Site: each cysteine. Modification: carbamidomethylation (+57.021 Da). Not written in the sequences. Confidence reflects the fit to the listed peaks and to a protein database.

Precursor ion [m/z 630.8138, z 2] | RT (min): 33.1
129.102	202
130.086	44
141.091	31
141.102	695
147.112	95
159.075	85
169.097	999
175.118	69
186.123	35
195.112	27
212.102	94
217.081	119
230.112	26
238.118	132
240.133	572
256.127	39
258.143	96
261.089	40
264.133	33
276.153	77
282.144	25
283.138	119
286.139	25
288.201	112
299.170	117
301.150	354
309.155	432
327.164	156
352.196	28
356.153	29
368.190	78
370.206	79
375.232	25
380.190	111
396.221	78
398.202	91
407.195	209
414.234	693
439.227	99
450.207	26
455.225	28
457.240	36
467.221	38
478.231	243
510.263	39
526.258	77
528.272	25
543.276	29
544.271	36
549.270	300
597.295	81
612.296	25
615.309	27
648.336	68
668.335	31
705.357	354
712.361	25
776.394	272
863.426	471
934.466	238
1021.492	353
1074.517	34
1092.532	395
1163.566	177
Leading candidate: PAASASAGVAAMEK, high
Modifications: none
Molecular formula: C52H89N15O19S
Matched intensity: 77%
Cleavages seen: 13 of 13
Protein: Histone H1t (H1-6, P22492)
Location: 6-19
Precursor neutral mass: 1259.613 Da
Order not shown by the fragments: none
Peak identities:
- 129.102: y1-H2O
- 130.086: y1-NH3
- 141.102: a2
- 147.112: y1
- 159.075: internal-AS
- 169.097: b2
- 212.102: internal-AAS-H2O
- 230.112: internal-AAS
- 240.133: b3
- 258.143: y2-H2O
- 261.089: internal-ME
- 276.153: y2
- 299.170: a4
- 301.150: internal-AASA
- 309.155: b4-H2O
- 327.164: b4
- 370.206: a5
- 380.190: b5-H2O
- 398.202: b5
- 407.195: y3
- 467.221: b6-H2O
- 478.231: y4
- 549.270: y5
- 648.336: y6
- 705.357: y7
- 712.361: b9
- 776.394: y8
- 863.426: y9
- 934.466: y10
- 1021.492: y11
- 1074.517: y12-H2O
- 1092.532: y12
- 1163.566: y13

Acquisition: The analysed material came from Homo sapiens. Fragmentation was carried out by HCD.